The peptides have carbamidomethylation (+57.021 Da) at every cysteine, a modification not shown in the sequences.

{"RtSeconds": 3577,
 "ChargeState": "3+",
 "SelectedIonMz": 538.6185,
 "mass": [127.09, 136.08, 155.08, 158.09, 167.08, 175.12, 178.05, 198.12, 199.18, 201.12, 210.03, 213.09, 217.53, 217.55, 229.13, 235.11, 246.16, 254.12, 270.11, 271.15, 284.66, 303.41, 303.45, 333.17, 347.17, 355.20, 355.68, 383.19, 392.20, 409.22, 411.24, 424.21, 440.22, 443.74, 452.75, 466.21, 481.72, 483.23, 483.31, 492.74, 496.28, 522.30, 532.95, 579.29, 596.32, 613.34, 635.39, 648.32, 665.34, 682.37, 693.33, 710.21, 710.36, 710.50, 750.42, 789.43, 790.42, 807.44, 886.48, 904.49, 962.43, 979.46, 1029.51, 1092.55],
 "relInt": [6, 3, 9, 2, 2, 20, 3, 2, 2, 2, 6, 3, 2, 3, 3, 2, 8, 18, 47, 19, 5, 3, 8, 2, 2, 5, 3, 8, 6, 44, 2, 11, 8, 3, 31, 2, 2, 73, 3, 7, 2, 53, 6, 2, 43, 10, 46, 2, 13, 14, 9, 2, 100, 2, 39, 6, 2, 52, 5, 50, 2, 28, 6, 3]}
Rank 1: NRPDLNPGDLLYAR - 0.99
Mods: none
Elemental formula: C70H112N22O22
Calculated monoisotopic mass: 1612.8322 Da
Mass error: +0.9 ppm
Explained intensity: 90%
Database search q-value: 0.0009
Precursor neutral mass: 1612.834 Da
Order not shown by the fragments: N1-R2, P3-D4
What each peak is: 127.09 (int PG-CO); 136.08 (Imm-Y); 155.08 (int PG); 158.09 (y1-NH3); 175.12 (y1); 213.09 (int PD); 229.13 (y2-NH3); 235.11 (int YA); 246.16 (y2); 254.12 (b2-NH3); 270.11 (int PGD); 271.15 (b2); 347.17 (b6-NH3 2+); 355.68 (b6 2+); 383.19 (int PGDL); 392.20 (y3-NH3); 409.22 (y3); 424.21 (b8-NH3 2+); 440.22 (int PDLN); 443.74 (y8-H2O 2+); 452.75 (y8 2+); 466.21 (b4-NH3); 481.72 (b9-NH3 2+); 483.23 (b4); 496.28 (int PGDLL); 522.30 (y4); 532.95 (prec-NH3 3+); 579.29 (b5-NH3); 596.32 (b5); 635.39 (y5); 682.37 (a6); 693.33 (b6-NH3); 710.36 (b6); 750.42 (y6); 789.43 (y7-H2O); 807.44 (y7); 886.48 (y8-H2O); 904.49 (y8); 962.43 (b9-NH3); 979.46 (b9); 1092.55 (b10)

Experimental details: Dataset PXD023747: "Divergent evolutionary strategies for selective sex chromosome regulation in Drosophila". The sample comes from Drosophila virilis. The study asks how the dosage compensation complex selects X-chromosome binding sites in Drosophila virilis compared with D. melanogaster. FLAG-tagged virilis MSL2 was affinity-purified and its interacting proteins identified by label-free mass spectrometry against FLAG-only control pull-downs, with 4 biological replicates each. Proteins were cut into peptides with trypsin. The mass spectrometer used was Q Exactive HF, with HCD as the fragmentation method.